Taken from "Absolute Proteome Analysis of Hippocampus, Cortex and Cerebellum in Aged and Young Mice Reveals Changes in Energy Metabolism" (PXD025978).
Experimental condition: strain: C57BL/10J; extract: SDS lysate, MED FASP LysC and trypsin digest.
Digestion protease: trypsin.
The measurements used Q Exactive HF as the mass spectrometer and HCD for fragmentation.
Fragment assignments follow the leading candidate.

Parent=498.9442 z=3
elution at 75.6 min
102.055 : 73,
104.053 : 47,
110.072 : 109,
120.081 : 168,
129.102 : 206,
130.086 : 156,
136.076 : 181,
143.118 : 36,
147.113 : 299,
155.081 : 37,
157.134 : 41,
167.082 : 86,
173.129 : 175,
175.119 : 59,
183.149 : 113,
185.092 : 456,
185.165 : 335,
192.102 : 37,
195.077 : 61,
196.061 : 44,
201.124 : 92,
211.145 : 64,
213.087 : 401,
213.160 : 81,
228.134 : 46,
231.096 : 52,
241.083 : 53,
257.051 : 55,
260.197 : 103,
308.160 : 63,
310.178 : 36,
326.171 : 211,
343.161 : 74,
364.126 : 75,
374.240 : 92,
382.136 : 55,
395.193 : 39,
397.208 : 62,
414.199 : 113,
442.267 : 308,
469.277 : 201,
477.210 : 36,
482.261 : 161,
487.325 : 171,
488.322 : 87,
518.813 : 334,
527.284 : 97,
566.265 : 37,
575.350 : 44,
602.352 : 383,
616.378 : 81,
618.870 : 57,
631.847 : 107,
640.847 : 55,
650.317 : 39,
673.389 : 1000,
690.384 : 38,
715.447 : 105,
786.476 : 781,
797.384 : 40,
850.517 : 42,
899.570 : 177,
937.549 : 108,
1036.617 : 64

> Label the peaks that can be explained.
102.06: a1; 129.10: y1-18; 130.09: y1-17; 136.08: Imm-Y; 147.11: y1; 231.10: a2; 241.08: b2-18; 310.18: y2; 469.28: y8^2+; 518.81: y9^2+; 575.35: y10^2+; 618.87: y11^2+; 850.52: y7; 937.55: y8; 1036.62: y9

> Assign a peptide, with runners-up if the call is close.
EESIVSSLRLAYK (very high, 99%)
Apparently also in the isolation window: DPLADLNIK, 2+, precursor 499.78. Ions: 213.09: b2; 260.20: y2; 326.17: b3; 374.24: y3; 397.21: b4; 487.33: y4; 602.35: y5; 673.39: y6; 786.48: y7